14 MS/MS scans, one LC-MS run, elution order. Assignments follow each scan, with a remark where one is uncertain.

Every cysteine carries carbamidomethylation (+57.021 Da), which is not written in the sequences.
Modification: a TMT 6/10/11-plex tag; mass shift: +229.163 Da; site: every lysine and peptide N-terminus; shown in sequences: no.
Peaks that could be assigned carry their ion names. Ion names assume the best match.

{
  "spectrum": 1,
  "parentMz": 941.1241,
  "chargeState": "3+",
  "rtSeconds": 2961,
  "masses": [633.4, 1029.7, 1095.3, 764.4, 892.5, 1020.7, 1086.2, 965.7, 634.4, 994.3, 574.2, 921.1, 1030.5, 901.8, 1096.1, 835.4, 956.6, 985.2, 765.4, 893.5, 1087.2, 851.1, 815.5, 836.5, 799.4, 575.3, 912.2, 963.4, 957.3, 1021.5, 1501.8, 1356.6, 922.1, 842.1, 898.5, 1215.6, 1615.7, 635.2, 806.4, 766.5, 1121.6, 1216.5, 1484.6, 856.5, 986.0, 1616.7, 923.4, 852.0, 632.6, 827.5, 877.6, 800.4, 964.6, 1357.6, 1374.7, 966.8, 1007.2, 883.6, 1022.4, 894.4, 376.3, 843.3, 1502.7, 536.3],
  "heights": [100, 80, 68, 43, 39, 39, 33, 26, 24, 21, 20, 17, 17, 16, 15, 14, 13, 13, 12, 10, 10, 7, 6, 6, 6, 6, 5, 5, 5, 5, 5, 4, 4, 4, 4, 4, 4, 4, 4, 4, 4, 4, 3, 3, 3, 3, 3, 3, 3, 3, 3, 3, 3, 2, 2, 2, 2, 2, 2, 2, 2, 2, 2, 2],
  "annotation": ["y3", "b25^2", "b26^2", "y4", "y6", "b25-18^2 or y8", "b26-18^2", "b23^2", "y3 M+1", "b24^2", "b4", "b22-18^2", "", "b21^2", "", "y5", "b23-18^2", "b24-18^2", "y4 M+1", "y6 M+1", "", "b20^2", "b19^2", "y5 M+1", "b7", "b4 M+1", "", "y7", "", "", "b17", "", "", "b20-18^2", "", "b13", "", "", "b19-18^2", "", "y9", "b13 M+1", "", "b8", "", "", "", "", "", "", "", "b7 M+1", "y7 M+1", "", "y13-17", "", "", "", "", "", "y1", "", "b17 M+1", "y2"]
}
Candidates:
#1 AGSEPGAGSGSGAGTGAGAATGAGAMPCK | near certain, 99%
PTMs: only the fixed ones; Molecular formula: C108[13C]8H191N33[15N]2O42S2; Precursor error: -1.1 ppm

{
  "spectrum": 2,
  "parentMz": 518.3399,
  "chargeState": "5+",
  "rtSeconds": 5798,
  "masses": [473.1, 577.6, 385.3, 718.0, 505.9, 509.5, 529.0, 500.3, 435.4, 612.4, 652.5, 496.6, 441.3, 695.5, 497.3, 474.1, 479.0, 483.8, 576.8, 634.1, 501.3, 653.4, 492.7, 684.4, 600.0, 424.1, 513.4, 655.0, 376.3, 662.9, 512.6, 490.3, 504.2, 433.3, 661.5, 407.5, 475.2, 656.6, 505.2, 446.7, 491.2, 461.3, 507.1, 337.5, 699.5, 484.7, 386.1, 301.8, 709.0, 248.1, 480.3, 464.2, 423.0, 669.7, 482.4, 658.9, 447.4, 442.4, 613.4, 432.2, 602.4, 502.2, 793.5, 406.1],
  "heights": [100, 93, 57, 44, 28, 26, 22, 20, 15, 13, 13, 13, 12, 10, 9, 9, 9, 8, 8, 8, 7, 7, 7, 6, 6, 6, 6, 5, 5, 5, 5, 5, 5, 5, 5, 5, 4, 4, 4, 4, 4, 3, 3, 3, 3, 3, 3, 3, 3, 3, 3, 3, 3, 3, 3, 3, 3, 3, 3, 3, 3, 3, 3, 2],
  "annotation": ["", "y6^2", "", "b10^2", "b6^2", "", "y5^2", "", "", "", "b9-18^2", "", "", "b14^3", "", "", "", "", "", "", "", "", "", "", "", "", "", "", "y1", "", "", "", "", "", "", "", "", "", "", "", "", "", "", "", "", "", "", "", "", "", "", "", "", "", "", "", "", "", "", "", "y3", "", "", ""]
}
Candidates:
#1 VPGLGKPLTLPPKPEK | near certain, 99%
PTMs: only the fixed ones; Molecular formula: C111[13C]16H215N23[15N]4O28; Precursor error: -0.7 ppm

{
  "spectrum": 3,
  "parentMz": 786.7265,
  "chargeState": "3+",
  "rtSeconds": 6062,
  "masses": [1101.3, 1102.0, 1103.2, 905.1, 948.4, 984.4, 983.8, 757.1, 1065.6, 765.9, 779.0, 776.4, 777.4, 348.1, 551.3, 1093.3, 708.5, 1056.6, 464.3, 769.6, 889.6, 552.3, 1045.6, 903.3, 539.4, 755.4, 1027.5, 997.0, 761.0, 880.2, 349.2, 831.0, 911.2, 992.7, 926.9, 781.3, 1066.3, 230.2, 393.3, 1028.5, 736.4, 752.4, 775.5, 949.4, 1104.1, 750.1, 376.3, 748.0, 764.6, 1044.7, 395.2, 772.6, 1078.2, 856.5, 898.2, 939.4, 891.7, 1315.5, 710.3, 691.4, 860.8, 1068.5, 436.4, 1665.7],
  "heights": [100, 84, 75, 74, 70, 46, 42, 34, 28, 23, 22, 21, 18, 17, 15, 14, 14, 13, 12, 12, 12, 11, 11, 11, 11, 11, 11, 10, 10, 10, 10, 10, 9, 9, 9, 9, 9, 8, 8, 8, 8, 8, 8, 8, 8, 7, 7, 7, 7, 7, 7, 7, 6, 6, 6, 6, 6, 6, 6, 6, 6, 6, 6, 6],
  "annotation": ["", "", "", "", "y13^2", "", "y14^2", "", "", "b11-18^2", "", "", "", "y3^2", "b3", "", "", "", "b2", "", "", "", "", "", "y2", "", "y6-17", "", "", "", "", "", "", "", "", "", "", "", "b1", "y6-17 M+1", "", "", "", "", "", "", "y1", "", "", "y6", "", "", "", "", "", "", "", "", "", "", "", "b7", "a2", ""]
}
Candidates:
#1 YASPEMCFVFSDRYK | near certain, 99%
PTMs: only the fixed ones; Molecular formula: C102[13C]8H162N22[15N]2O29S2; Precursor error: -0.6 ppm

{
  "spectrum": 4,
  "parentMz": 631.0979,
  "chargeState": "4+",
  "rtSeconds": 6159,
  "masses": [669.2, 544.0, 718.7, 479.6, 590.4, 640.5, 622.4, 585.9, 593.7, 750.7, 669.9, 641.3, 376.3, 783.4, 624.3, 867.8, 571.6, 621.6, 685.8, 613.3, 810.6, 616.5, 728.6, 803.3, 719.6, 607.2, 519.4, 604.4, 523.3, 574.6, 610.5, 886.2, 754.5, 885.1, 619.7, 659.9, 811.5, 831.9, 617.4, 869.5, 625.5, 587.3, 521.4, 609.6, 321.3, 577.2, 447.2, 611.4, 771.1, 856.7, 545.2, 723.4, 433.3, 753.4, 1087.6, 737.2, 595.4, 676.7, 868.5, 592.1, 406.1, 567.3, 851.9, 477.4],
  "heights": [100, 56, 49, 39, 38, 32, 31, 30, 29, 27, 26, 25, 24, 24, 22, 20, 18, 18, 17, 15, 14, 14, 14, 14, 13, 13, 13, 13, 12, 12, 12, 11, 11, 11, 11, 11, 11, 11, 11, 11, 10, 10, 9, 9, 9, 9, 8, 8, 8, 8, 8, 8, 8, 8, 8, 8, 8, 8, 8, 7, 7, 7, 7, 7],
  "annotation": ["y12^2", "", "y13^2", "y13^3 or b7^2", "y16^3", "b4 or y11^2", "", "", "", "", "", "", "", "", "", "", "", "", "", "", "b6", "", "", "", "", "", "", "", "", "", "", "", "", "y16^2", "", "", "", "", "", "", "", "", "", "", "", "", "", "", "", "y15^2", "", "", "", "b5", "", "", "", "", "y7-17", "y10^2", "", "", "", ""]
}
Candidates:
#1 SLPLIGFEVGPPEAGERPDRR | very likely, 90%
PTMs: only the fixed ones; Molecular formula: C109[13C]4H182N31[15N]O33; Precursor error: -1.1 ppm

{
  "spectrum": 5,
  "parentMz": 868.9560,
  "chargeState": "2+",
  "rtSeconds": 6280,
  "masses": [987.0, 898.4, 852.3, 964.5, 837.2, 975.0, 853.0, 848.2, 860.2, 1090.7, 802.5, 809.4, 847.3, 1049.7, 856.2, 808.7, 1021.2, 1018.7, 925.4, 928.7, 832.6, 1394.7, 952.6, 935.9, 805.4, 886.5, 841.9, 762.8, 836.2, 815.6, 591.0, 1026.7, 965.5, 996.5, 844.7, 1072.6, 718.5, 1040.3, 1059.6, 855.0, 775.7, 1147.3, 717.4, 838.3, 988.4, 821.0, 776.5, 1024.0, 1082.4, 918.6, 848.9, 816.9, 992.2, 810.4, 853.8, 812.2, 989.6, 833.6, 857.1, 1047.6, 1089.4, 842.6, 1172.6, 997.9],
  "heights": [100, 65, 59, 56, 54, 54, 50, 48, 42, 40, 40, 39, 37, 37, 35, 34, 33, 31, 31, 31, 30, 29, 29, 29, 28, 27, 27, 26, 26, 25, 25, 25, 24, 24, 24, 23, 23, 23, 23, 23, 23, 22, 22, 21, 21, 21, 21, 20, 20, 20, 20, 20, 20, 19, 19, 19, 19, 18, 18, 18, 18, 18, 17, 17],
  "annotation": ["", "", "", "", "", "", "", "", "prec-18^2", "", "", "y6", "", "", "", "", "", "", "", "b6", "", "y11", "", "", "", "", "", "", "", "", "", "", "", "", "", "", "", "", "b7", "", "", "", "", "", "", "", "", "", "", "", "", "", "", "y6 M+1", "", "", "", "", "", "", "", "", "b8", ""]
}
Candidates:
#1 LSLQQEMLMQMR | very likely, 90%
PTMs: only the fixed ones; Molecular formula: C70[13C]4H130N19[15N]O21S3; Precursor error: -0.7 ppm

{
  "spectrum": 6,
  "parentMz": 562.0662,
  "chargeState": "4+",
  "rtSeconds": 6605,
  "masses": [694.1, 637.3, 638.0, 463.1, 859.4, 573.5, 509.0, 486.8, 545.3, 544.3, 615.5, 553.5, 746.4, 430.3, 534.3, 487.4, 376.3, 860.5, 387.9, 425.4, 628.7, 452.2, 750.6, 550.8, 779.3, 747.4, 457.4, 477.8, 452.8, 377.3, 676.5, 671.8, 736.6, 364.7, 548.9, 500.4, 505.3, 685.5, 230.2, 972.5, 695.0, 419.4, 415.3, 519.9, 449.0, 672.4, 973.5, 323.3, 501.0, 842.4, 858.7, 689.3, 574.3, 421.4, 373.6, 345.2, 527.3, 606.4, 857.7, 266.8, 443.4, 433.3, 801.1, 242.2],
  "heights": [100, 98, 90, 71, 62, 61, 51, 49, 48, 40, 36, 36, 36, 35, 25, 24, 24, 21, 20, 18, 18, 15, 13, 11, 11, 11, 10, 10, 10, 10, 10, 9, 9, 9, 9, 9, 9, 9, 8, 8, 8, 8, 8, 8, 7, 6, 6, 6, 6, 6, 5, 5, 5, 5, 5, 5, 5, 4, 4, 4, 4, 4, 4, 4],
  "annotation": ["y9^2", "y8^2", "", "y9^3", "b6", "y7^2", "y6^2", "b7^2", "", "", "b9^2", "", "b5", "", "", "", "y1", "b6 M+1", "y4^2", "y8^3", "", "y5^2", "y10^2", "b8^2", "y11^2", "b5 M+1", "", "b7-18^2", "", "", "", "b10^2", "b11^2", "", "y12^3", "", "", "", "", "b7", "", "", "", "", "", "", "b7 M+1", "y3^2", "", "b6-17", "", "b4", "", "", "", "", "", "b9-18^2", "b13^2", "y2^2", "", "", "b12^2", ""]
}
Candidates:
#1 EENSGLLQELEELRK | near certain, 99%
PTMs: only the fixed ones; Molecular formula: C91[13C]8H167N23[15N]2O33; Precursor error: -0.5 ppm

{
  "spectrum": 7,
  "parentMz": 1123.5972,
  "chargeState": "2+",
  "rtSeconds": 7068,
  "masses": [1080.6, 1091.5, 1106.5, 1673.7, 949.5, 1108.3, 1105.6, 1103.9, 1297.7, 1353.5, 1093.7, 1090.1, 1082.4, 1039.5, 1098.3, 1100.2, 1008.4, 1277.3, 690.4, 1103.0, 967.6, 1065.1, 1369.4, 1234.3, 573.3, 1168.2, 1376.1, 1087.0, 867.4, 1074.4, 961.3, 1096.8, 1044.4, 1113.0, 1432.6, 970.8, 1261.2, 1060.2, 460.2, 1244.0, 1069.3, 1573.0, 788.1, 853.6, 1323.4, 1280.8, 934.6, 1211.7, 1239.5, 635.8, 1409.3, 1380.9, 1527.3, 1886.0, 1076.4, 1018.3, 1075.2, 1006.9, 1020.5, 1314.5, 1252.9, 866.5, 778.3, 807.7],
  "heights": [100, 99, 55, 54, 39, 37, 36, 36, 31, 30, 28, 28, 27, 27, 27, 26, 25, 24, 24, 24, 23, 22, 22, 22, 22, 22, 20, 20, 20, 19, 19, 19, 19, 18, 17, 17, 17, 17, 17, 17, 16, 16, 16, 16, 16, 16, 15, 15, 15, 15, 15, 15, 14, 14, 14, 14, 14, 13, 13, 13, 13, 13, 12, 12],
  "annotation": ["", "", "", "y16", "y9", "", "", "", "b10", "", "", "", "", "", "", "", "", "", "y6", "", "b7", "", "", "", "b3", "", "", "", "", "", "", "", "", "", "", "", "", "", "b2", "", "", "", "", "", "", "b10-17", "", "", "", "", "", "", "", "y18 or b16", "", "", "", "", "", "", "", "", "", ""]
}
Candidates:
#1 MVIPALIQSDSGDSIEVSR | very likely, 90%
PTMs: only the fixed ones; Molecular formula: C93[13C]4H165N24[15N]O33S; Precursor error: -1.3 ppm

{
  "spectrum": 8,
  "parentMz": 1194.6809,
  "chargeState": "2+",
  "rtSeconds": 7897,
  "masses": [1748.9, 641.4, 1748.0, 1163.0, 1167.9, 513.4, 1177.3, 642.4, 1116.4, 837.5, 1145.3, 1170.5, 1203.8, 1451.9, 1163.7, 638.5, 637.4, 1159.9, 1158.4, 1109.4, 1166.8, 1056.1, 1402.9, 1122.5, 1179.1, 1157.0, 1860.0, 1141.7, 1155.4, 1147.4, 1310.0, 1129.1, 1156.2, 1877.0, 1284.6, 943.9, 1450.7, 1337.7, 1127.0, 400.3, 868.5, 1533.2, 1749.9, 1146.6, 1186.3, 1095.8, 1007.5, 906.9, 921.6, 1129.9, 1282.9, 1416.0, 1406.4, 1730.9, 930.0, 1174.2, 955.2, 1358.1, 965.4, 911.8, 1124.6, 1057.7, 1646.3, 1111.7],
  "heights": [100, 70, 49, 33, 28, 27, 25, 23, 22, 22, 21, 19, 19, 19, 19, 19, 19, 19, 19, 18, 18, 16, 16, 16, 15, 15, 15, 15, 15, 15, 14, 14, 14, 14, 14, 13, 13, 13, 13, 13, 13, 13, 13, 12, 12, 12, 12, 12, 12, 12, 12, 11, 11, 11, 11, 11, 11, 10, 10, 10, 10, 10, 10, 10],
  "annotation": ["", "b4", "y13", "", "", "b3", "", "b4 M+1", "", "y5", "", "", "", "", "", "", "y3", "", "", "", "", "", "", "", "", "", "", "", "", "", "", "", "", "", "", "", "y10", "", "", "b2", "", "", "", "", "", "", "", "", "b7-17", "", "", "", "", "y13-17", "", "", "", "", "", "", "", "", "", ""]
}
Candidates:
#1 AVLQPSINEEIQTVFNK | very likely, 90%
PTMs: only the fixed ones; Molecular formula: C102[13C]8H180N24[15N]2O32; Precursor error: +0.3 ppm

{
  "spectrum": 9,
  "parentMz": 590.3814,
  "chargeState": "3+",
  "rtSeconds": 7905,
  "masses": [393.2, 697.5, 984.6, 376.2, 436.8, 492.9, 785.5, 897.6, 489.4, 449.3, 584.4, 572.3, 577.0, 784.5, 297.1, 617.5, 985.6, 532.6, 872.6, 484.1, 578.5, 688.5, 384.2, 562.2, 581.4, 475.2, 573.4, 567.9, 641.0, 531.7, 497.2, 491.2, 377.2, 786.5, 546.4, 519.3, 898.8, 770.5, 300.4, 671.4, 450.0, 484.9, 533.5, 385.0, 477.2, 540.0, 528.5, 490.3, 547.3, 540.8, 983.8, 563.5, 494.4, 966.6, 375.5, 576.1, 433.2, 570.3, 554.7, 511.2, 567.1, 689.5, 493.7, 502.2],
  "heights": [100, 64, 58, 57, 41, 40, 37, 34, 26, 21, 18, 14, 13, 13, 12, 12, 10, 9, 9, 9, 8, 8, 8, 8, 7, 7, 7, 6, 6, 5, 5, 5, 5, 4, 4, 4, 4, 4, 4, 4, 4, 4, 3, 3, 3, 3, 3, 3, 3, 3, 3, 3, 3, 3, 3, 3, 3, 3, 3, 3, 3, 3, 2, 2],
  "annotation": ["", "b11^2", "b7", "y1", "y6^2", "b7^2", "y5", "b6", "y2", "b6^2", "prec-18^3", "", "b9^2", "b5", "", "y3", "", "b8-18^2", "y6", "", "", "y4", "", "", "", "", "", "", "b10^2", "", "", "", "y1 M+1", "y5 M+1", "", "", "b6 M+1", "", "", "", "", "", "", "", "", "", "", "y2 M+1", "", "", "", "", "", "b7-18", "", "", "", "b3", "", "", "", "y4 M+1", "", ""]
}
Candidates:
#1 ILNTLLSPAQLK | near certain, 99%
PTMs: only the fixed ones; Molecular formula: C76[13C]8H147N17[15N]2O21; Precursor error: -0.2 ppm

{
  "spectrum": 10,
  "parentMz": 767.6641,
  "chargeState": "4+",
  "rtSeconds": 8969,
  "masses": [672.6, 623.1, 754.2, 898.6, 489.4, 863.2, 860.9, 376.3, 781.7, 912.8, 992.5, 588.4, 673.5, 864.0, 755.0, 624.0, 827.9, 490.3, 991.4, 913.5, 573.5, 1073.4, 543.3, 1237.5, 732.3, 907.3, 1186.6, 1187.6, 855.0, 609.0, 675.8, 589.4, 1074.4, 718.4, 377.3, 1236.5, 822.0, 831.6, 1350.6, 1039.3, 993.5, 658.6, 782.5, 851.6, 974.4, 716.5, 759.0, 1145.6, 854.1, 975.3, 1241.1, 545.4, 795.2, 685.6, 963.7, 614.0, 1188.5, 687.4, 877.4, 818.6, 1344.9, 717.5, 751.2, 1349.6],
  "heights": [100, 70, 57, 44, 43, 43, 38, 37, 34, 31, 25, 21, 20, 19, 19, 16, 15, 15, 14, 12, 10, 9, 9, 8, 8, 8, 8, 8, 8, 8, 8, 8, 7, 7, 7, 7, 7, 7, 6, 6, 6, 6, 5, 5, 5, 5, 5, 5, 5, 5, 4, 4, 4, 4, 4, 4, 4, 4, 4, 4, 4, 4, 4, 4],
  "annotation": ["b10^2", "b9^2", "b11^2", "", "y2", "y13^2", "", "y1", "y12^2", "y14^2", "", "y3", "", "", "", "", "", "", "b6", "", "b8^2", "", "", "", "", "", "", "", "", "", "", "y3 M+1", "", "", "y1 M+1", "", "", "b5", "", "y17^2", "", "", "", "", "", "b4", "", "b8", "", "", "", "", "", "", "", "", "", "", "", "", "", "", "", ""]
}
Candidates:
#1 IFLIDCPGVVYPSEDSETDIVLK | near certain, 99%
PTMs: only the fixed ones; Molecular formula: C134[13C]8H225N27[15N]2O43S; Precursor error: +1.0 ppm

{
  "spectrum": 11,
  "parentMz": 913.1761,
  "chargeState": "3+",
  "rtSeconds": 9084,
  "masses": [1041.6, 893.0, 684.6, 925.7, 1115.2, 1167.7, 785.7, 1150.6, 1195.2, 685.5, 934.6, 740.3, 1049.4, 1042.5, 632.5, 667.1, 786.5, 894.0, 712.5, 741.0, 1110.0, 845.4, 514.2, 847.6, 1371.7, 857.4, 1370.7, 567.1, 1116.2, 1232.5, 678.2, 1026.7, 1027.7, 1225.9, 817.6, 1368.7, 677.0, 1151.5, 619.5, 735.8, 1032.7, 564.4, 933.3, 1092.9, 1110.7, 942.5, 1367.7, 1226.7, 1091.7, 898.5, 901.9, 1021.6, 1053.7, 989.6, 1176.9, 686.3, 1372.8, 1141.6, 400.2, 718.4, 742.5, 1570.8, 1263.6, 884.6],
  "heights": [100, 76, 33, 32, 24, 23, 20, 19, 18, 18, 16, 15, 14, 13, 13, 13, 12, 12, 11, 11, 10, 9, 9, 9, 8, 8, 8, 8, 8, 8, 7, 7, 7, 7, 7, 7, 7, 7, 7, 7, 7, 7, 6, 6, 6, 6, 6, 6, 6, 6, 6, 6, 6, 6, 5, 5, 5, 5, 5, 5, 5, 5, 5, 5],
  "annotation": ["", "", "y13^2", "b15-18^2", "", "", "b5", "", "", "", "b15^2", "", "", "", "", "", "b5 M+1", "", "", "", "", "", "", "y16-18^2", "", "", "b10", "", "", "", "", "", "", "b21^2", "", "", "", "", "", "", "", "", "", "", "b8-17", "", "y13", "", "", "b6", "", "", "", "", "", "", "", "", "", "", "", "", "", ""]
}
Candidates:
#1 SIQQVLQTQDPPATMELAVAVLR | toss-up, 60%
#2 other | toss-up, 40%

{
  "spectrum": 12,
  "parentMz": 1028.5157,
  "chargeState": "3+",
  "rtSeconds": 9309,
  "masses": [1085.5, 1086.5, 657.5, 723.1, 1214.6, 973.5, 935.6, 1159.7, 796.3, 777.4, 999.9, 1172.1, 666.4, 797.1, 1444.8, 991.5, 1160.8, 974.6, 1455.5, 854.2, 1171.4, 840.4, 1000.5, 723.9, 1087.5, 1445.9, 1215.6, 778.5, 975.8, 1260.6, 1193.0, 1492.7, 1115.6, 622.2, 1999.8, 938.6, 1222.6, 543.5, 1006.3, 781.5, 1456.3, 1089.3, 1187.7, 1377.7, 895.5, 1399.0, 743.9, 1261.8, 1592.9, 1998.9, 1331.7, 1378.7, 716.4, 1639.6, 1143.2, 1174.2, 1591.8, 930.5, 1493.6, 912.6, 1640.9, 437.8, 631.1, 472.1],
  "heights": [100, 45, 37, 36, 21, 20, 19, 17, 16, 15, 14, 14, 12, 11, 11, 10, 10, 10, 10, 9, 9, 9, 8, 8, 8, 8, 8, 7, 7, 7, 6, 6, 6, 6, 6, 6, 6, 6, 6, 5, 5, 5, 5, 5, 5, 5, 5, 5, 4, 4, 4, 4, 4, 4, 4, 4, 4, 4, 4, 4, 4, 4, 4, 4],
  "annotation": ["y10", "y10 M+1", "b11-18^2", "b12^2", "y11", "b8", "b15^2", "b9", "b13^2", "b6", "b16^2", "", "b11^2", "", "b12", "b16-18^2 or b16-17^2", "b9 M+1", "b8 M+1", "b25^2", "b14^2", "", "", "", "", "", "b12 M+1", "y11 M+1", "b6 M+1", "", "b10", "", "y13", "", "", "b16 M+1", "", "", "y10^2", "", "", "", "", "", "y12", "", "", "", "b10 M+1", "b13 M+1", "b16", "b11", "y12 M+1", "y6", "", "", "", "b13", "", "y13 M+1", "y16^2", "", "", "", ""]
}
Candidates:
#1 AAGYANPVWTALFDYEPSGQDELALR | very likely, 90%
PTMs: only the fixed ones; Molecular formula: C138[13C]4H208N33[15N]O43; Precursor error: +0.4 ppm

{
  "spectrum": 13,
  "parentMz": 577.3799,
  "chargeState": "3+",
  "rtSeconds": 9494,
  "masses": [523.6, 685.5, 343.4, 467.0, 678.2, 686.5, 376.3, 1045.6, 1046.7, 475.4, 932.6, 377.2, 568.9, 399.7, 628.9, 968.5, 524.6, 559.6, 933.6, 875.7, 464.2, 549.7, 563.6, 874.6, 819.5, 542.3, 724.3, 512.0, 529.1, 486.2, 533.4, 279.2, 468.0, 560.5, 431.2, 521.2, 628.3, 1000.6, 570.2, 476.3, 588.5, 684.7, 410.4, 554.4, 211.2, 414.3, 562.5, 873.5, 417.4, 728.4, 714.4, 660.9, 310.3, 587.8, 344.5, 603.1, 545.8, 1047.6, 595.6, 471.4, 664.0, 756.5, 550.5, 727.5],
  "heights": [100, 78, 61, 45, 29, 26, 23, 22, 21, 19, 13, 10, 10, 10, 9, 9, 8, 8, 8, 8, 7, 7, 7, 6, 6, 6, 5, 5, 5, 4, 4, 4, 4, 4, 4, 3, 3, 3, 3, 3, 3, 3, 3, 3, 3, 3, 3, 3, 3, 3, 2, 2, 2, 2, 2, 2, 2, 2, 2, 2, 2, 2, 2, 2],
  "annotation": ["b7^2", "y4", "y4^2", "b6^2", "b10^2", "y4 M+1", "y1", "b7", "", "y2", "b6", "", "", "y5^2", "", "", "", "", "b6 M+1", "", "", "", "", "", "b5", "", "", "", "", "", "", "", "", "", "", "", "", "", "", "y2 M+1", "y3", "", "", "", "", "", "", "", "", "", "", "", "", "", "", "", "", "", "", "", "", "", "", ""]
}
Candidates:
#1 FLTEVLLPIVK | near certain, 99%
PTMs: only the fixed ones; Molecular formula: C79[13C]8H146N14[15N]2O19; Precursor error: +1.1 ppm

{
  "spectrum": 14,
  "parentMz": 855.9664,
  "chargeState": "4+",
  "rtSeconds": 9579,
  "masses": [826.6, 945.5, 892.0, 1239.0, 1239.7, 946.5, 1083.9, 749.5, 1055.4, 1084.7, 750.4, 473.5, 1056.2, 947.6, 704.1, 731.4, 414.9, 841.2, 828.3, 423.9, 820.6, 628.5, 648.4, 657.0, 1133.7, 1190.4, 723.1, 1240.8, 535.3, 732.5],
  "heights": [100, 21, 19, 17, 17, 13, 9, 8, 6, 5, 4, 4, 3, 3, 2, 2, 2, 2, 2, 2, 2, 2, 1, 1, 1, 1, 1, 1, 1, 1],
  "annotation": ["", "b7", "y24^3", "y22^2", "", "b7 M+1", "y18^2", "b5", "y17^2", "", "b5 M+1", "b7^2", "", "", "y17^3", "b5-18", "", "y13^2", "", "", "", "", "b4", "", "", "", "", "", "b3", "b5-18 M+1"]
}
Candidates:
#1 ASFITPVPGGVGPMTVAMLMQSTVESAKR | very likely, 90%
PTMs: only the fixed ones; Molecular formula: C145[13C]8H256N36[15N]2O43S3; Precursor error: -0.6 ppm

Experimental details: Taxonomy: Homo sapiens. Sample conditions: fraction: 17. Enzyme: trypsin. Acquired on Orbitrap Fusion Lumos with CID. Low-resolution MS/MS; allow 0.5 m/z on fragment masses.